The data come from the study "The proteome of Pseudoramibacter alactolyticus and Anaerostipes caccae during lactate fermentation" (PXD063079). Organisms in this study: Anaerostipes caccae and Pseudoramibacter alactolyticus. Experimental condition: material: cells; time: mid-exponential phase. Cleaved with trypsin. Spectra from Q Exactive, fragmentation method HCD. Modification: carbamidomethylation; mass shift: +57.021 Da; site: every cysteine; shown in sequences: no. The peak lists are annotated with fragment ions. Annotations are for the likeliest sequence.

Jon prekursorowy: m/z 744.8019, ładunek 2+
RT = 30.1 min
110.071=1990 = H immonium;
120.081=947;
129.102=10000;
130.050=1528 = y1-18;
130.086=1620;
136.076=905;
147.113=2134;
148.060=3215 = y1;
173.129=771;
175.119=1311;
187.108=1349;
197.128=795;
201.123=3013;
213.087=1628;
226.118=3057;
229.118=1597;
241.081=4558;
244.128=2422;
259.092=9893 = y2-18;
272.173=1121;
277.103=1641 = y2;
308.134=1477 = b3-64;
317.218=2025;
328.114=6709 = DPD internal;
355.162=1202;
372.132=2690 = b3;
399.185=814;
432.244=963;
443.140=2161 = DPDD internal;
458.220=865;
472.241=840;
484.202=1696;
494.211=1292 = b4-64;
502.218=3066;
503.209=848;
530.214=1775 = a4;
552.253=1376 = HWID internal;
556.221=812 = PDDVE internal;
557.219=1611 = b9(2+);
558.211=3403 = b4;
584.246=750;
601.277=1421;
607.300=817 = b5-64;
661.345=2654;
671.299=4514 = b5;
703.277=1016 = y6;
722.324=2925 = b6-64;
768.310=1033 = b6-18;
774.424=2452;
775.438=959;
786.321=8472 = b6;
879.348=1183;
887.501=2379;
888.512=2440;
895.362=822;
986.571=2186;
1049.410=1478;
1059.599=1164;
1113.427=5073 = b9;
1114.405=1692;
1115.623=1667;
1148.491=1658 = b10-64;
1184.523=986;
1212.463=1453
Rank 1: SM[+15.9949]HWIDPDDVEE
Posterior probability: 99%
Molecular formula: C63H89N15O25S
Error: +1.2 ppm
Explained intensity: 47%
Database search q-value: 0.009
Source protein: Glycerol kinase (glpK, E6MJW5)
Protein positions: 491-502
Species: Pseudoramibacter alactolyticus
Neutral mass: 1487.589 Da
Order not fixed by the main ion series: S1-H3, P7-D9